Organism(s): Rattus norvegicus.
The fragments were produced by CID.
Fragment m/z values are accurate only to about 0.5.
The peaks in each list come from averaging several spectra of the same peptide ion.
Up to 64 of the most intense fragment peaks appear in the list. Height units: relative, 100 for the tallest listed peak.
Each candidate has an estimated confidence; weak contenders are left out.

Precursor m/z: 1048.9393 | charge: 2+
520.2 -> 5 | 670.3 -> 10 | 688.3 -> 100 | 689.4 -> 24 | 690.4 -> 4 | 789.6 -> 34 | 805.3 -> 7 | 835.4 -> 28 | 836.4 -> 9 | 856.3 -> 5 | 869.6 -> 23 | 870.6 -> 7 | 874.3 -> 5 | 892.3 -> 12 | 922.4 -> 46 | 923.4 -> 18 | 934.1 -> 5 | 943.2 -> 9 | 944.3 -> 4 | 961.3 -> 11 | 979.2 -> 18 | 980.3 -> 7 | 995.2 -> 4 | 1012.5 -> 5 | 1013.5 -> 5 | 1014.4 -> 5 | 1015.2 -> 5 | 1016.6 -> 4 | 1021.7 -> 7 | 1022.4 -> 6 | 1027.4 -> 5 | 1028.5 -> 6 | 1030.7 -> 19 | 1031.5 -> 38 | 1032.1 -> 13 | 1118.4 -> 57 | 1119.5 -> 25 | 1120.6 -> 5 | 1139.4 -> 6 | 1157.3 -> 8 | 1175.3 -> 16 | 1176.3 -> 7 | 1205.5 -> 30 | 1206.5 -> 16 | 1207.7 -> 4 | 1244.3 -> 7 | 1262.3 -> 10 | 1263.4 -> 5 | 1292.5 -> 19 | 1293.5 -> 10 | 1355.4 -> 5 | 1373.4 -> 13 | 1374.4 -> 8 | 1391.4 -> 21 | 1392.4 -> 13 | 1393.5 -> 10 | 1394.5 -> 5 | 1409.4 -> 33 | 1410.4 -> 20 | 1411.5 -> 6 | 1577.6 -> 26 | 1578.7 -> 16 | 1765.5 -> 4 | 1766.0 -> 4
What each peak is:
| m/z | ion |
|---|---|
| 520.2 | b4 |
| 670.3 | y8-H2O |
| 688.3 | y8 |
| 689.4 | y8 isotope |
| 789.6 | y17++ |
| 805.3 | b7 |
| 835.4 | y9 |
| 836.4 | y9 isotope |
| 869.6 | y18++ |
| 874.3 | b8-H2O |
| 892.3 | b8 |
| 922.4 | y10 |
| 923.4 | y10 isotope |
| 961.3 | b9-H2O |
| 979.2 | b9 |
| 980.3 | b9 isotope |
| 1118.4 | y12 |
| 1119.5 | y12 isotope |
| 1157.3 | b11-H2O |
| 1175.3 | b11 |
| 1176.3 | b11 isotope |
| 1205.5 | y13 |
| 1206.5 | y13 isotope |
| 1244.3 | b12-H2O |
| 1262.3 | b12 |
| 1263.4 | b12 isotope |
| 1292.5 | y14 |
| 1293.5 | y14 isotope |
| 1391.4 | b13-H2O |
| 1392.4 | b13-H2O isotope |
| 1409.4 | b13 |
| 1410.4 | b13 isotope |
| 1577.6 | y17 |
| 1578.7 | y17 isotope |
| 1765.5 | b17 |
Putative IDs:
  DDEC[+57.0215]PSTSSPVSFPGSDGGAK (99%)
Calculated monoisotopic mass: 2095.8640 Da; From protein: Ubiquitin carboxyl-terminal hydrolase 4 (Usp4, B2GUZ1); Position in protein: 922-942; Species: Rattus norvegicus